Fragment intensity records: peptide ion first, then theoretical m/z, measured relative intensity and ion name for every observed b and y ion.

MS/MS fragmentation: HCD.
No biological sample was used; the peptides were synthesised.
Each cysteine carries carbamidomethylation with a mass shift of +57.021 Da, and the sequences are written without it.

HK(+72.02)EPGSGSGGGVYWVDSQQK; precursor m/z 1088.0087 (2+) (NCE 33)
m/z:147.113 | RelativeIntensity:6 | ion:y1
m/z:275.171 | RelativeIntensity:12 | ion:y2
m/z:338.182 | RelativeIntensity:100 | ion:b2
m/z:467.225 | RelativeIntensity:29 | ion:b3
m/z:490.262 | RelativeIntensity:38 | ion:y4
m/z:605.289 | RelativeIntensity:28 | ion:y5
m/z:605.299 | RelativeIntensity:28 | ion:y10^2
m/z:704.357 | RelativeIntensity:18 | ion:y6
m/z:736.334 | RelativeIntensity:6 | ion:b14^2
m/z:852.385 | RelativeIntensity:4 | ion:b8
m/z:854.900 | RelativeIntensity:9 | ion:y17^2
m/z:890.437 | RelativeIntensity:22 | ion:y7
m/z:1023.449 | RelativeIntensity:5 | ion:b11
m/z:1053.500 | RelativeIntensity:20 | ion:y8
m/z:1122.517 | RelativeIntensity:14 | ion:b12
m/z:1266.611 | RelativeIntensity:5 | ion:y11
m/z:1285.581 | RelativeIntensity:22 | ion:b13
m/z:1323.633 | RelativeIntensity:6 | ion:y12
m/z:1410.665 | RelativeIntensity:4 | ion:y13
m/z:1471.660 | RelativeIntensity:9 | ion:b14
m/z:1570.729 | RelativeIntensity:4 | ion:b15
m/z:1611.740 | RelativeIntensity:5 | ion:y16
m/z:1685.755 | RelativeIntensity:8 | ion:b16
m/z:1708.792 | RelativeIntensity:41 | ion:y17
m/z:1837.835 | RelativeIntensity:4 | ion:y18
m/z:1900.846 | RelativeIntensity:5 | ion:b18

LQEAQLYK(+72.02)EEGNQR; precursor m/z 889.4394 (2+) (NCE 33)
m/z:175.119 | RelativeIntensity:17 | ion:y1
m/z:242.150 | RelativeIntensity:49 | ion:b2
m/z:303.178 | RelativeIntensity:4 | ion:y2
m/z:371.193 | RelativeIntensity:23 | ion:b3
m/z:442.230 | RelativeIntensity:17 | ion:b4
m/z:474.242 | RelativeIntensity:29 | ion:y4
m/z:570.288 | RelativeIntensity:6 | ion:b5
m/z:603.284 | RelativeIntensity:22 | ion:y5
m/z:683.372 | RelativeIntensity:4 | ion:b6
m/z:732.327 | RelativeIntensity:49 | ion:y6
m/z:932.443 | RelativeIntensity:58 | ion:y7
m/z:1095.506 | RelativeIntensity:100 | ion:y8
m/z:1208.591 | RelativeIntensity:67 | ion:y9
m/z:1336.649 | RelativeIntensity:42 | ion:y10
m/z:1407.686 | RelativeIntensity:38 | ion:y11
m/z:1536.729 | RelativeIntensity:42 | ion:y12

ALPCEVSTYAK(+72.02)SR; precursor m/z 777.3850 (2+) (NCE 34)
m/z:175.119 | RelativeIntensity:12 | ion:y1
m/z:185.128 | RelativeIntensity:5 | ion:b2
m/z:262.151 | RelativeIntensity:7 | ion:y2
m/z:282.181 | RelativeIntensity:3 | ion:b3
m/z:462.267 | RelativeIntensity:8 | ion:y3
m/z:533.304 | RelativeIntensity:16 | ion:y4
m/z:696.367 | RelativeIntensity:20 | ion:y5
m/z:797.415 | RelativeIntensity:27 | ion:y6
m/z:884.447 | RelativeIntensity:100 | ion:y7
m/z:983.516 | RelativeIntensity:53 | ion:y8
m/z:1112.558 | RelativeIntensity:61 | ion:y9

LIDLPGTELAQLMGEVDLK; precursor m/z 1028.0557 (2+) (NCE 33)
m/z:147.113 | RelativeIntensity:23 | ion:y1
m/z:227.175 | RelativeIntensity:37 | ion:b2
m/z:260.197 | RelativeIntensity:17 | ion:y2
m/z:342.202 | RelativeIntensity:100 | ion:b3
m/z:375.224 | RelativeIntensity:13 | ion:y3
m/z:455.286 | RelativeIntensity:4 | ion:b4
m/z:474.292 | RelativeIntensity:7 | ion:y4
m/z:660.356 | RelativeIntensity:13 | ion:y6
m/z:791.397 | RelativeIntensity:15 | ion:y7
m/z:800.916 | RelativeIntensity:6 | ion:y15^2
m/z:904.481 | RelativeIntensity:16 | ion:y8
m/z:1032.539 | RelativeIntensity:10 | ion:y9
m/z:1103.577 | RelativeIntensity:16 | ion:y10
m/z:1216.661 | RelativeIntensity:10 | ion:y11
m/z:1345.703 | RelativeIntensity:4 | ion:y12
m/z:1503.772 | RelativeIntensity:6 | ion:y14
m/z:1600.825 | RelativeIntensity:20 | ion:y15

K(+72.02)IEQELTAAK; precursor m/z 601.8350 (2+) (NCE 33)
m/z:147.113 | RelativeIntensity:11 | ion:y1
m/z:218.150 | RelativeIntensity:10 | ion:y2
m/z:289.187 | RelativeIntensity:13 | ion:y3
m/z:314.207 | RelativeIntensity:18 | ion:b2
m/z:390.235 | RelativeIntensity:21 | ion:y4
m/z:443.250 | RelativeIntensity:9 | ion:b3
m/z:503.319 | RelativeIntensity:12 | ion:y5
m/z:571.309 | RelativeIntensity:2 | ion:b4
m/z:632.361 | RelativeIntensity:10 | ion:y6
m/z:700.351 | RelativeIntensity:5 | ion:b5
m/z:760.420 | RelativeIntensity:18 | ion:y7
m/z:889.463 | RelativeIntensity:100 | ion:y8
m/z:914.483 | RelativeIntensity:1 | ion:b7
m/z:985.520 | RelativeIntensity:2 | ion:b8
m/z:1002.547 | RelativeIntensity:20 | ion:y9
m/z:1056.557 | RelativeIntensity:9 | ion:b9

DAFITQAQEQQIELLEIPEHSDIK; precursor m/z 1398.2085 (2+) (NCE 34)
m/z:147.113 | RelativeIntensity:10 | ion:y1
m/z:187.071 | RelativeIntensity:11 | ion:b2
m/z:334.140 | RelativeIntensity:75 | ion:b3
m/z:462.256 | RelativeIntensity:10 | ion:y4
m/z:599.315 | RelativeIntensity:15 | ion:y5
m/z:747.367 | RelativeIntensity:20 | ion:b7
m/z:825.410 | RelativeIntensity:100 | ion:y7
m/z:938.494 | RelativeIntensity:23 | ion:y8
m/z:1067.537 | RelativeIntensity:18 | ion:y9
m/z:1180.621 | RelativeIntensity:12 | ion:y10

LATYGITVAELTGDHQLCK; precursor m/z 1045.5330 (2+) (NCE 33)
m/z:147.113 | RelativeIntensity:8 | ion:y1
m/z:185.128 | RelativeIntensity:19 | ion:b2
m/z:286.176 | RelativeIntensity:32 | ion:b3
m/z:307.143 | RelativeIntensity:20 | ion:y2
m/z:420.228 | RelativeIntensity:16 | ion:y3
m/z:506.261 | RelativeIntensity:18 | ion:b5
m/z:548.286 | RelativeIntensity:22 | ion:y4
m/z:685.345 | RelativeIntensity:57 | ion:y5
m/z:857.393 | RelativeIntensity:40 | ion:y7
m/z:958.441 | RelativeIntensity:42 | ion:y8
m/z:1071.525 | RelativeIntensity:40 | ion:y9
m/z:1200.568 | RelativeIntensity:31 | ion:y10
m/z:1271.605 | RelativeIntensity:100 | ion:y11
m/z:1370.673 | RelativeIntensity:43 | ion:y12
m/z:1471.721 | RelativeIntensity:92 | ion:y13
m/z:1584.805 | RelativeIntensity:8 | ion:y14
m/z:1641.827 | RelativeIntensity:29 | ion:y15

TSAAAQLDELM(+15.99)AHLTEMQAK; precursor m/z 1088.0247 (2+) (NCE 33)
m/z:147.113 | RelativeIntensity:54 | ion:y1
m/z:189.087 | RelativeIntensity:26 | ion:b2
m/z:218.150 | RelativeIntensity:42 | ion:y2
m/z:260.124 | RelativeIntensity:94 | ion:b3
m/z:331.161 | RelativeIntensity:100 | ion:b4
m/z:346.208 | RelativeIntensity:43 | ion:y3
m/z:402.198 | RelativeIntensity:67 | ion:b5
m/z:477.249 | RelativeIntensity:54 | ion:y4
m/z:530.257 | RelativeIntensity:35 | ion:b6
m/z:588.281 | RelativeIntensity:12 | ion:y10^2
m/z:606.292 | RelativeIntensity:46 | ion:y5
m/z:643.341 | RelativeIntensity:26 | ion:b7
m/z:707.339 | RelativeIntensity:81 | ion:y6
m/z:820.423 | RelativeIntensity:58 | ion:y7
m/z:823.400 | RelativeIntensity:11 | ion:y14^2
m/z:887.411 | RelativeIntensity:17 | ion:b9
m/z:887.429 | RelativeIntensity:17 | ion:y15^2
m/z:957.482 | RelativeIntensity:73 | ion:y8
m/z:958.466 | RelativeIntensity:30 | ion:y17^2
m/z:1000.495 | RelativeIntensity:16 | ion:b10
m/z:1028.519 | RelativeIntensity:59 | ion:y9
m/z:1147.530 | RelativeIntensity:12 | ion:b11
m/z:1175.555 | RelativeIntensity:27 | ion:y10
m/z:1288.639 | RelativeIntensity:18 | ion:y11
m/z:1417.681 | RelativeIntensity:34 | ion:y12
m/z:1468.710 | RelativeIntensity:78 | ion:b14
m/z:1532.708 | RelativeIntensity:42 | ion:y13
m/z:1645.792 | RelativeIntensity:13 | ion:y14

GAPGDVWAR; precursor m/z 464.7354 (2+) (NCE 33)
m/z:129.066 | RelativeIntensity:9 | ion:b2
m/z:175.119 | RelativeIntensity:26 | ion:y1
m/z:226.119 | RelativeIntensity:1 | ion:b3
m/z:246.156 | RelativeIntensity:5 | ion:y2
m/z:283.140 | RelativeIntensity:1 | ion:b4
m/z:400.706 | RelativeIntensity:60 | ion:y7^2
m/z:432.235 | RelativeIntensity:21 | ion:y3
m/z:436.225 | RelativeIntensity:1 | ion:y8^2
m/z:497.235 | RelativeIntensity:1 | ion:b6
m/z:531.304 | RelativeIntensity:46 | ion:y4
m/z:646.331 | RelativeIntensity:28 | ion:y5
m/z:703.352 | RelativeIntensity:100 | ion:y6
m/z:800.405 | RelativeIntensity:23 | ion:y7

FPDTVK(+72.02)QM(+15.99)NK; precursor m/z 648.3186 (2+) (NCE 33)
m/z:147.113 | RelativeIntensity:21 | ion:y1
m/z:245.128 | RelativeIntensity:21 | ion:b2
m/z:261.156 | RelativeIntensity:16 | ion:y2
m/z:360.155 | RelativeIntensity:16 | ion:b3
m/z:408.191 | RelativeIntensity:23 | ion:y3
m/z:418.221 | RelativeIntensity:3 | ion:y6^2
m/z:461.203 | RelativeIntensity:10 | ion:b4
m/z:468.745 | RelativeIntensity:5 | ion:y7^2
m/z:518.244 | RelativeIntensity:11 | ion:b8^2
m/z:536.250 | RelativeIntensity:24 | ion:y4
m/z:560.271 | RelativeIntensity:6 | ion:b5
m/z:574.784 | RelativeIntensity:100 | ion:y9^2
m/z:736.366 | RelativeIntensity:75 | ion:y5
m/z:760.388 | RelativeIntensity:6 | ion:b6
m/z:835.434 | RelativeIntensity:30 | ion:y6
m/z:936.482 | RelativeIntensity:45 | ion:y7
m/z:1035.482 | RelativeIntensity:3 | ion:b8
m/z:1051.509 | RelativeIntensity:67 | ion:y8
m/z:1148.562 | RelativeIntensity:19 | ion:y9

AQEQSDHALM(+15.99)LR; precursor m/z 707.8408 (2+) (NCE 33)
m/z:175.119 | RelativeIntensity:50 | ion:y1
m/z:200.103 | RelativeIntensity:100 | ion:b2
m/z:288.203 | RelativeIntensity:16 | ion:y2
m/z:329.146 | RelativeIntensity:33 | ion:b3
m/z:435.238 | RelativeIntensity:13 | ion:y3
m/z:457.204 | RelativeIntensity:8 | ion:b4
m/z:479.742 | RelativeIntensity:9 | ion:y8^2
m/z:543.772 | RelativeIntensity:9 | ion:y9^2
m/z:548.323 | RelativeIntensity:18 | ion:y4
m/z:608.293 | RelativeIntensity:31 | ion:y10^2
m/z:619.360 | RelativeIntensity:24 | ion:y5
m/z:659.263 | RelativeIntensity:7 | ion:b6
m/z:672.322 | RelativeIntensity:9 | ion:y11^2
m/z:756.419 | RelativeIntensity:30 | ion:y6
m/z:796.322 | RelativeIntensity:14 | ion:b7
m/z:867.359 | RelativeIntensity:9 | ion:b8
m/z:871.445 | RelativeIntensity:21 | ion:y7
m/z:958.477 | RelativeIntensity:48 | ion:y8
m/z:980.443 | RelativeIntensity:6 | ion:b9
m/z:1086.536 | RelativeIntensity:30 | ion:y9
m/z:1215.579 | RelativeIntensity:35 | ion:y10

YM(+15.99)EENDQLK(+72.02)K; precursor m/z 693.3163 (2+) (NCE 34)
m/z:147.113 | RelativeIntensity:92 | ion:y1
m/z:311.106 | RelativeIntensity:34 | ion:b2
m/z:347.229 | RelativeIntensity:89 | ion:y2
m/z:440.149 | RelativeIntensity:16 | ion:b3
m/z:460.313 | RelativeIntensity:28 | ion:y3
m/z:588.372 | RelativeIntensity:15 | ion:y4
m/z:611.785 | RelativeIntensity:10 | ion:y9^2
m/z:703.398 | RelativeIntensity:16 | ion:y5
m/z:817.441 | RelativeIntensity:35 | ion:y6
m/z:946.484 | RelativeIntensity:48 | ion:y7
m/z:1075.527 | RelativeIntensity:100 | ion:y8
m/z:1222.562 | RelativeIntensity:14 | ion:y9

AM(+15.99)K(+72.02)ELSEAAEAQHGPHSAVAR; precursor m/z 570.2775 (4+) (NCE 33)
m/z:175.119 | RelativeIntensity:43 | ion:y1
m/z:214.122 | RelativeIntensity:3 | ion:y6^3
m/z:219.080 | RelativeIntensity:12 | ion:b2
m/z:246.156 | RelativeIntensity:13 | ion:y2
m/z:320.680 | RelativeIntensity:7 | ion:y6^2
m/z:331.165 | RelativeIntensity:10 | ion:b5^2
m/z:345.224 | RelativeIntensity:5 | ion:y3
m/z:374.681 | RelativeIntensity:7 | ion:b6^2
m/z:377.532 | RelativeIntensity:8 | ion:y11^3
m/z:397.717 | RelativeIntensity:15 | ion:y8^2
m/z:416.262 | RelativeIntensity:13 | ion:y4
m/z:419.196 | RelativeIntensity:27 | ion:b3
m/z:420.546 | RelativeIntensity:6 | ion:y12^3
m/z:439.202 | RelativeIntensity:4 | ion:b7^2
m/z:444.225 | RelativeIntensity:17 | ion:y13^3
m/z:466.246 | RelativeIntensity:70 | ion:y9^2
m/z:467.904 | RelativeIntensity:25 | ion:y14^3
m/z:474.721 | RelativeIntensity:5 | ion:b8^2
m/z:503.294 | RelativeIntensity:42 | ion:y5
m/z:510.918 | RelativeIntensity:4 | ion:y15^3
m/z:530.276 | RelativeIntensity:15 | ion:y10^2
m/z:539.929 | RelativeIntensity:8 | ion:y16^3
m/z:548.238 | RelativeIntensity:45 | ion:b4
m/z:565.794 | RelativeIntensity:85 | ion:y11^2
m/z:577.624 | RelativeIntensity:4 | ion:y17^3
m/z:630.316 | RelativeIntensity:81 | ion:y12^2
m/z:640.353 | RelativeIntensity:6 | ion:y6
m/z:661.323 | RelativeIntensity:28 | ion:b5
m/z:665.834 | RelativeIntensity:100 | ion:y13^2
m/z:687.343 | RelativeIntensity:7 | ion:y19^3
m/z:701.353 | RelativeIntensity:88 | ion:y14^2
m/z:737.405 | RelativeIntensity:38 | ion:y7
m/z:748.355 | RelativeIntensity:10 | ion:b6
m/z:765.874 | RelativeIntensity:24 | ion:y15^2
m/z:771.349 | RelativeIntensity:4 | ion:b14^2
m/z:794.427 | RelativeIntensity:93 | ion:y8
m/z:809.390 | RelativeIntensity:52 | ion:y16^2
m/z:865.932 | RelativeIntensity:29 | ion:y17^2
m/z:877.397 | RelativeIntensity:17 | ion:b7
m/z:930.453 | RelativeIntensity:8 | ion:y18^2
m/z:931.486 | RelativeIntensity:41 | ion:y9
m/z:948.434 | RelativeIntensity:7 | ion:b8
m/z:1059.544 | RelativeIntensity:10 | ion:y10
m/z:1130.581 | RelativeIntensity:7 | ion:y11

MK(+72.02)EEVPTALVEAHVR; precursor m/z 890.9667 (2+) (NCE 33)
m/z:175.119 | RelativeIntensity:10 | ion:y1
m/z:274.187 | RelativeIntensity:1 | ion:y2
m/z:332.164 | RelativeIntensity:24 | ion:b2
m/z:411.246 | RelativeIntensity:2 | ion:y3
m/z:461.206 | RelativeIntensity:16 | ion:b3
m/z:482.283 | RelativeIntensity:6 | ion:y4
m/z:546.812 | RelativeIntensity:2 | ion:y10^2
m/z:590.249 | RelativeIntensity:16 | ion:b4
m/z:611.326 | RelativeIntensity:4 | ion:y5
m/z:689.317 | RelativeIntensity:2 | ion:b5
m/z:710.394 | RelativeIntensity:5 | ion:y6
m/z:823.478 | RelativeIntensity:4 | ion:y7
m/z:894.516 | RelativeIntensity:3 | ion:y8
m/z:995.563 | RelativeIntensity:3 | ion:y9
m/z:1071.539 | RelativeIntensity:1 | ion:b9
m/z:1092.616 | RelativeIntensity:100 | ion:y10
m/z:1191.684 | RelativeIntensity:10 | ion:y11
m/z:1320.727 | RelativeIntensity:8 | ion:y12
m/z:1449.770 | RelativeIntensity:13 | ion:y13